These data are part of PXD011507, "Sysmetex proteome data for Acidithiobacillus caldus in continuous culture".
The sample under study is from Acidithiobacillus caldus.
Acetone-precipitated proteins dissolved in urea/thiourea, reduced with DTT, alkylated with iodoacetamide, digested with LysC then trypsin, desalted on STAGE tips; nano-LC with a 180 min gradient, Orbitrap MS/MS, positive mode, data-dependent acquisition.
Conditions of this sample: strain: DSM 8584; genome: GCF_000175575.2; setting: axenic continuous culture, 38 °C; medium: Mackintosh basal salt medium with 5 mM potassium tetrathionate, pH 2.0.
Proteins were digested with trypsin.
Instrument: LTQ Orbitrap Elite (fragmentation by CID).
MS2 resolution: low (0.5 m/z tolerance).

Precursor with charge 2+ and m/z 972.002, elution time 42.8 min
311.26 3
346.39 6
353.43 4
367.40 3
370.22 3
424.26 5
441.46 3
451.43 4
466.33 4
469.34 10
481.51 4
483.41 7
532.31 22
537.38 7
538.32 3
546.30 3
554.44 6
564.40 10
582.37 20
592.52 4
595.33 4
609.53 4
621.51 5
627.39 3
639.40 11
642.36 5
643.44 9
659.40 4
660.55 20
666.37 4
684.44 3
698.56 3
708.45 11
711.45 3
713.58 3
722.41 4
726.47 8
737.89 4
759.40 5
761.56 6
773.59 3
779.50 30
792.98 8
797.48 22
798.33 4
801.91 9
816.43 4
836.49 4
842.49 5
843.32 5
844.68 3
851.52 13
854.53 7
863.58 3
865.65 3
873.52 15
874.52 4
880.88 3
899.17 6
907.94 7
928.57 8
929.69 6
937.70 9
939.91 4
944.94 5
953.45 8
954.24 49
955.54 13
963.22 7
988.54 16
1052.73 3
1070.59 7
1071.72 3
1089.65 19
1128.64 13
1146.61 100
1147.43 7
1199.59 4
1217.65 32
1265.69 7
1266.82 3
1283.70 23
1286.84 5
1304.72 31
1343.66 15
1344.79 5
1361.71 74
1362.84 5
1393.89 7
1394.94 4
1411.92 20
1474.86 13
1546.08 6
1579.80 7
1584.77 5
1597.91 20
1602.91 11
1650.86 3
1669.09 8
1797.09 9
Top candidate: GALVGALGSAGTDNVQGEAQK
Confidence: secure, 99%
Modifications: none
Elemental formula: C80H135N25O31
Calculated mass: 1941.9756 Da
Intensity explained: 74%
Bonds covered: 16 of 20
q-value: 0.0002
Species: Acidithiobacillus caldus
Residues the ladder does not order: G1-L3, G17-E18, A19-Q20
Matched peaks: [(346.39, "y3"), (370.22, "a5"), (451.43, "b6-18"), (469.34, "b6"), (532.31, "y5"), (554.44, "a7"), (564.40, "b7-18"), (582.37, "b7"), (609.53, "y12^2"), (621.51, "b8-18"), (639.40, "b8"), (642.36, "y6-18"), (643.44, "y6-17"), (660.55, "y6"), (698.56, "a9"), (708.45, "b9-18"), (726.47, "b9"), (737.89, "y15^2"), (759.40, "y7"), (773.59, "y16^2"), (779.50, "b10-18"), (797.48, "b10"), (798.33, "b10+i"), (801.91, "y17^2"), (836.49, "b11-18"), (851.52, "y18^2"), (854.53, "b11"), (873.52, "y8"), (874.52, "y8+i"), (937.70, "b12-18"), (955.54, "b12"), (988.54, "y9"), (1070.59, "b13"), (1071.72, "b13+i"), (1089.65, "y10"), (1128.64, "y11-18"), (1146.61, "y11"), (1147.43, "y11+i"), (1199.59, "y12-18"), (1217.65, "y12"), (1265.69, "b15-18"), (1283.70, "b15"), (1304.72, "y13"), (1343.66, "y14-18"), (1344.79, "y14-18+i"), (1361.71, "y14"), (1362.84, "y14+i"), (1411.92, "b16"), (1474.86, "y15"), (1579.80, "b18-18"), (1584.77, "y17-18"), (1597.91, "b18"), (1602.91, "y17"), (1650.86, "b19-18"), (1797.09, "b20")]